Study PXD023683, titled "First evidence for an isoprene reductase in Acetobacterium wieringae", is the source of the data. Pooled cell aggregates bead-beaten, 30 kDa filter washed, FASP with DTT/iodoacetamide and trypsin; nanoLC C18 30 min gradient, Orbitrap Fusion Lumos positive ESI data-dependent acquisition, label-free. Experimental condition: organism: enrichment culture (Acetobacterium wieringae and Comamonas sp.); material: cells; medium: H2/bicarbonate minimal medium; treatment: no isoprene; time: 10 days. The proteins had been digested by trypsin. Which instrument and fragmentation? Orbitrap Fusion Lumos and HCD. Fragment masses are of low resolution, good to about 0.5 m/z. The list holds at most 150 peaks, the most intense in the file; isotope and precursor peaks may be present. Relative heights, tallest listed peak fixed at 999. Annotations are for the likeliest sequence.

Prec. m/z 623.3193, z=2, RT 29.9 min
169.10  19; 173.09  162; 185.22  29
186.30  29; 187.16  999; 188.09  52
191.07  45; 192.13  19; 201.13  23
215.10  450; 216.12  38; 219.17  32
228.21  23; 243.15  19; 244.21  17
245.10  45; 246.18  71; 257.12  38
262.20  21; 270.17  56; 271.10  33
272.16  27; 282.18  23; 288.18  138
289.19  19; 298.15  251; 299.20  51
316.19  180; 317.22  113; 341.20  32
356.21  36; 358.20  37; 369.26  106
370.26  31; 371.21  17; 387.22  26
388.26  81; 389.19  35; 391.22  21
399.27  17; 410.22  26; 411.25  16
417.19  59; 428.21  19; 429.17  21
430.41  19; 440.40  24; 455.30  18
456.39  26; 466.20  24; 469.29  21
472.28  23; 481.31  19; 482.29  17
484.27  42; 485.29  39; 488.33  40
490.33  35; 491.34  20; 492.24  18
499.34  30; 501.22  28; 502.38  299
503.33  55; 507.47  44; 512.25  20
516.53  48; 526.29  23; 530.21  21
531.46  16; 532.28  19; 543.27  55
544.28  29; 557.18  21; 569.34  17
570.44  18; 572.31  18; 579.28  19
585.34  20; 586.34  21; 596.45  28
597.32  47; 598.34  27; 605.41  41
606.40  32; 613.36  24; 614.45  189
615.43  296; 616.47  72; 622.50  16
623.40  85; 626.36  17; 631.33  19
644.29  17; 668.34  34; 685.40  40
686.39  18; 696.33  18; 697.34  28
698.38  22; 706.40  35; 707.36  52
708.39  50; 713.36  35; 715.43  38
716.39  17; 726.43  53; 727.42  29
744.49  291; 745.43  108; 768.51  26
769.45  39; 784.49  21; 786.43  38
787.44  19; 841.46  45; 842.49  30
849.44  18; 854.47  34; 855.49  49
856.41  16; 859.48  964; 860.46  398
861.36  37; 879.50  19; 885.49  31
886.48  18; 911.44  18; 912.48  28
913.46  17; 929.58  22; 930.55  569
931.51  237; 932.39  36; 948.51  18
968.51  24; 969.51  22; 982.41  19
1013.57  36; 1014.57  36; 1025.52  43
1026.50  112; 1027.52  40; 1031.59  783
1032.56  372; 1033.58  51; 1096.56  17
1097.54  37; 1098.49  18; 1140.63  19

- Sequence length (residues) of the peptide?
  A total of 12 residues.

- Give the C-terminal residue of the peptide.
  K = lysine.

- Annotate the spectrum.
  246.18 [y2 +VK], 317.22 [y3 +A], 388.26 [y4 +A], 502.38 [y5 +N], 615.43 [y6 +I], 744.49 [y7 +E], 859.48 [y8 +D], 930.55 [y9 +A], 1031.59 [y10 +T], 215.10 [b2 +DV], 316.19 [b3 +T], 387.22 [b4 +A], 228.21 [y2-H2O], 1013.57 [y10-H2O], 1014.57 [y10-NH3], 298.15 [b3-H2O], 369.26 [b4-H2O], 613.36 [b6-H2O], 187.16 [a2], 288.18 [a3], 614.45 [precursor-H2O^2], 503.33 [y5 iso1], 616.47 [y6 iso1], 745.43 [y7 iso1], 860.46 [y8 iso1], 931.51 [y9 iso1], 1032.56 [y10 iso1]

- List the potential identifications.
  DVTADEINAAVK (0.99)

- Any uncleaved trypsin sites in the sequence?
  The peptide contains none.

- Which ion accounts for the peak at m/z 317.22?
  The ion at m/z 317.22 is y3, corresponding to the last 3 residues (AVK), charge 1+.